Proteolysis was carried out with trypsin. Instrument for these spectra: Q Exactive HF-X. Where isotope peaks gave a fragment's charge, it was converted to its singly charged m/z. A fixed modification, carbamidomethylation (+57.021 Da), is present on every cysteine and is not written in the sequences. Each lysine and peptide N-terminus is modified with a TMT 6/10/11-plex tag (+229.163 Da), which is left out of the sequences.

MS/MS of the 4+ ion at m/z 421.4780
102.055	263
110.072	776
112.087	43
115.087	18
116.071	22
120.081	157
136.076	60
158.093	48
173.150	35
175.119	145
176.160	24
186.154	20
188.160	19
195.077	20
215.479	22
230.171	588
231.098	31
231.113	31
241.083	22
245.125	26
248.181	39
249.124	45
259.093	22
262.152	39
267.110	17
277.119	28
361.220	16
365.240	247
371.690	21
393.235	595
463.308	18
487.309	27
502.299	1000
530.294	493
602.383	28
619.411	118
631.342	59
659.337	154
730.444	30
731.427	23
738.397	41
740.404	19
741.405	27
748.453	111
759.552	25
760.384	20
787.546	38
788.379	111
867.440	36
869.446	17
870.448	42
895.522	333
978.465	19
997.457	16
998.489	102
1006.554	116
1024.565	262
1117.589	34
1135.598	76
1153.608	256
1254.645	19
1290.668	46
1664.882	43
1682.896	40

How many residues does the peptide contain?
Peptide length = 9 residues.

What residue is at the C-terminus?
Arginine, R.

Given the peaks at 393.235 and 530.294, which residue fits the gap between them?
The peaks are 137.059 apart, matching histidine (H) with residue mass 137.059.

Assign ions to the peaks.
175.119 y1 +R, 262.152 y2 +S, 619.411 y3 +K, 748.453 y4 +E, 895.522 y5 +F, 1024.565 y6 +E, 1153.608 y7 +E, 1290.668 y8 +H, 393.235 b1 +Y, 530.294 b2 +H, 659.337 b3 +E, 788.379 b4 +E, 158.093 y1-NH3, 245.125 y2-NH3, 602.383 y3-NH3, 730.444 y4-H2O, 731.427 y4-NH3, 1006.554 y6-H2O, 1135.598 y7-H2O, 365.240 a1, 502.299 a2, 631.342 a3, 760.384 a4, 1682.896 precursor, 231.098 internal-EE-CO, 241.083 internal-EE-H2O, 249.124 internal-EF-CO, 259.093 internal-EE, 267.110 internal-HE, 277.119 internal-EF, 487.309 internal-EK, 102.055 E immonium, 110.072 H immonium, 112.087 R-NH3 immonium, 120.081 F immonium, 136.076 Y immonium, 230.171 whole tag

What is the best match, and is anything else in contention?
YHEEFEKSR - 0.99